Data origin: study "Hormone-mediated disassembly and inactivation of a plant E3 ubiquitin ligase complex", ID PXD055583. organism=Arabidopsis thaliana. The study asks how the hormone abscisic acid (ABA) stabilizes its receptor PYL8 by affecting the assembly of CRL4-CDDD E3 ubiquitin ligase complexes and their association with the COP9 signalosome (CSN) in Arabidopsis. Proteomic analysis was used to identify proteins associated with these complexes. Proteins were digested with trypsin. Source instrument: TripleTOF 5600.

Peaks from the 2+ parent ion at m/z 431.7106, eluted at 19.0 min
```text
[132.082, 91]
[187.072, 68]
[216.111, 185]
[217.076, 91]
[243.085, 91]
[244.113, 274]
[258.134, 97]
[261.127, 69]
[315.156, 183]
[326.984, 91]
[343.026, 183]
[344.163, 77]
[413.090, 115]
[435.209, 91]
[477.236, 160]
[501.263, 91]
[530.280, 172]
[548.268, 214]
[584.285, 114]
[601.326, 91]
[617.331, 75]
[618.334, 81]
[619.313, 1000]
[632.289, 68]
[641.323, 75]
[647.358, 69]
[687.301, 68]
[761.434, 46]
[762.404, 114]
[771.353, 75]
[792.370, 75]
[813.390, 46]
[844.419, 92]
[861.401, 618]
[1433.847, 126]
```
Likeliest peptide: GWAATDNK
Conf.: 90%
Modifications: none; Molecular formula: C37H55N11O13; Monoisotopic mass: 861.3981 Da; Precursor error: +9.9 ppm; Share of listed intensity explained: 35%; Measured neutral mass: 861.407 Da; Order not shown by the fragments: G1-W2, T5-K8
Ions assigned: 477.236 y4; 548.268 y5; 619.313 y6; 244.113 b2; 216.111 a2